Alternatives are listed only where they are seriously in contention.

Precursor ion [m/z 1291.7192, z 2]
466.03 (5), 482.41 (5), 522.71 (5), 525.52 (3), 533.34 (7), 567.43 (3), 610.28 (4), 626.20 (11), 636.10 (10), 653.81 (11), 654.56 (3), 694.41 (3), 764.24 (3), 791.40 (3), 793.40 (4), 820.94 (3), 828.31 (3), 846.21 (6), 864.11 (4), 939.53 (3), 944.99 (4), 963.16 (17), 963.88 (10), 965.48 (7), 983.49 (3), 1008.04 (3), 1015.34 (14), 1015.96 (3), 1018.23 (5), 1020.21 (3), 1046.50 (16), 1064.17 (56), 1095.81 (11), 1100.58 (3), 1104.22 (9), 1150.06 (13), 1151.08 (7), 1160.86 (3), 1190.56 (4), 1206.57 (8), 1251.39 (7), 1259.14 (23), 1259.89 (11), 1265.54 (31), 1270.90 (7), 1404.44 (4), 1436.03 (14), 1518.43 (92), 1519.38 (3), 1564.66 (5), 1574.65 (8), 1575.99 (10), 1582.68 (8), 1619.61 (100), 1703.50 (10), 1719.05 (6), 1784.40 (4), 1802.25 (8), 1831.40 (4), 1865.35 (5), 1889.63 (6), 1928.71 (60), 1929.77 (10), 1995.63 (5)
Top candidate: VAIVGITPIVTPGVGVTDLSM(ox)EELR 0.90
PTMs: oxidation on M21
Precursor mass error: +7.8 ppm
Intensity explained: 64%
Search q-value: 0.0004
Protein: Phosphate-binding protein (C8U37_106148, A0A2T5IMM3)
Precursor neutral mass: 2581.424 Da
Order not shown by the fragments: V1-A2, G5-I6, P8-I9, P12-V14, G15-T17, D18-R25
Peak identities:
ion	m/z
a7	626.20
b7-H2O	636.10
b9-H2O	846.21
b9	864.11
b10	963.16
y8	1008.04
y19(2+)	1015.34
b11-H2O	1046.50
b11	1064.17
y21(2+)	1100.58
y22(2+)	1150.06
y23(2+)	1206.57
y11	1265.54
y13-NH3	1404.44
y14	1518.43
y14 13C	1519.38
b17	1574.65
y15	1619.61
y18	1928.71
y18 13C	1929.77

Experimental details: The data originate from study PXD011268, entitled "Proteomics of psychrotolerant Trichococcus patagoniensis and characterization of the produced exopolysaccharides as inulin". Derived from Trichococcus patagoniensis. Sample details: strain: DSM 18806T; material: cells; treatment: growth at 30 °C; extract: French press lysate, in-gel tryptic digest; fraction: gel slice c. Protein digestion was performed with trypsin. Mass spectrometer: LTQ Orbitrap. Fragmentation method: CID. The fragment scans are low resolution (about ±0.5 m/z).